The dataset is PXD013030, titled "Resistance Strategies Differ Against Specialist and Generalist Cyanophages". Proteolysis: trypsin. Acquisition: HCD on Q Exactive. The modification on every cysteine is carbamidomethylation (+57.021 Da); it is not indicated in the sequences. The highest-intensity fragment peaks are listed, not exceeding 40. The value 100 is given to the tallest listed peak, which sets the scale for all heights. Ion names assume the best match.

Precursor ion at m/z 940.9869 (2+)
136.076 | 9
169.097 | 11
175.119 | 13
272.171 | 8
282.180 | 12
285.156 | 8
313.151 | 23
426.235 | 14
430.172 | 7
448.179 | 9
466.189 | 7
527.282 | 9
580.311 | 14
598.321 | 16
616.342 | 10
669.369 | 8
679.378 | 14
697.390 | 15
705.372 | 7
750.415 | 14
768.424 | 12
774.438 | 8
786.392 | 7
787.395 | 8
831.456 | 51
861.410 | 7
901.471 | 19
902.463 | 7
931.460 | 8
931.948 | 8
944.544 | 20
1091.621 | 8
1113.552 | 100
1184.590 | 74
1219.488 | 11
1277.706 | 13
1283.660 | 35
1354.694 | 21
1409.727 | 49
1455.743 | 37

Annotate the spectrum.
175.119  y1+
616.342  y5+
901.471  y8+
1113.552  y10+
1184.590  y11+
1283.660  y12+
1354.694  y13+
1455.743  y14+
313.151  b4+
426.235  b5+
527.282  b6+
598.321  b7+
697.390  b8+
768.424  b9+
580.311  b7-H2O+
679.378  b8-H2O+
750.415  b9-H2O+
285.156  a4+
169.097  PA internal
282.180  PAI internal

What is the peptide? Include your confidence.
GSPAITAVAPDGIDAEQLR [0.99]